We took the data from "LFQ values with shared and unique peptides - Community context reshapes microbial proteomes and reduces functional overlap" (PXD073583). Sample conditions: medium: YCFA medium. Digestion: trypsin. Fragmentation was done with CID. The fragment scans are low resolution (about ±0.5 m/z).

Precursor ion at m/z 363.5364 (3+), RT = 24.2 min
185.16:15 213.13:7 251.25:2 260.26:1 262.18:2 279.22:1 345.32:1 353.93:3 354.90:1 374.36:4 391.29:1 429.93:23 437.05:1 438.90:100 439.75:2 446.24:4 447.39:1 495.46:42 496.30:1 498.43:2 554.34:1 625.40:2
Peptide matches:
* VIELDKESR (near certain)
Modifications: none
Theoretical neutral mass: 1087.5873 Da
Mass error: +0.0 ppm
Intensity explained: 88%
Cleavages seen: 4 of 8
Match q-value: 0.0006
Organism: Butyrivibrio fibrisolvens
Precursor neutral mass: 1087.587 Da
Stretches of unproven order: L4-E7, S8-R9
Annotation: a2 = 185.16; b2 = 213.13; y2 = 262.18; y6²⁺ = 374.36; y7-H2O²⁺ = 429.93; y7²⁺ = 438.90; y8²⁺ = 495.46